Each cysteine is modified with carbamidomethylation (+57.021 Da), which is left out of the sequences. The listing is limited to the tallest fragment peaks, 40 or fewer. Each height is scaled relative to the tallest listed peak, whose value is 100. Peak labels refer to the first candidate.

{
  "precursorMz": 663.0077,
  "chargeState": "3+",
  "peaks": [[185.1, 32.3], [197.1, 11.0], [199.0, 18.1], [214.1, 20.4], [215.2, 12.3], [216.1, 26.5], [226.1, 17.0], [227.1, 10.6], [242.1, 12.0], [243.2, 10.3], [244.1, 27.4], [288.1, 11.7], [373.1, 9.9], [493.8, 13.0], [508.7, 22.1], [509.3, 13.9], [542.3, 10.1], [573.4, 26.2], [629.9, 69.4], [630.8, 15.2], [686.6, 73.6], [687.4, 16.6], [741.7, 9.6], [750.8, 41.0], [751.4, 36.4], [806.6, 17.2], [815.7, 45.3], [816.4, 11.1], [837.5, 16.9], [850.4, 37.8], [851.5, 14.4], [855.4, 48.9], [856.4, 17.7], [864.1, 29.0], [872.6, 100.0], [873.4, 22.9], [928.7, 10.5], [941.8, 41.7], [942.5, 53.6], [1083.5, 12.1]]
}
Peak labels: 185.1 = y1, 216.1 = a2, 226.1 = b2-18, 244.1 = b2, 508.7 = y9(2+), 573.4 = y10(2+), 629.9 = y11(2+), 686.6 = y12(2+), 750.8 = y13(2+), 806.6 = y14-18(2+), 815.7 = y14(2+), 850.4 = y8, 851.5 = y8 isotope, 872.6 = y15(2+)
Candidates:
  NENEEILER[+10.0083]PAQLANAR[+10.0083]: firm
Mods: a heavy SILAC label on R9 and a heavy SILAC label on R17 | Precursor error: -1.0 ppm | Cleavages seen: 9 of 16 | Source protein: LIM domain and actin-binding protein 1 (LIMA1, Q9UHB6) | Residues: 469-485 | Observed mass: 1986.001 Da | Residues the ladder does not order: N1-E2, P10-A16

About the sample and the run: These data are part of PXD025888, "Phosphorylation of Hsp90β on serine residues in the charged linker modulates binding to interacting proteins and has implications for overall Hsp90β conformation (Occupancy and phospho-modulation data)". Sample from Homo sapiens. What were the spectra measured on? Orbitrap Fusion. Expect fragment mass errors of up to 0.5 m/z.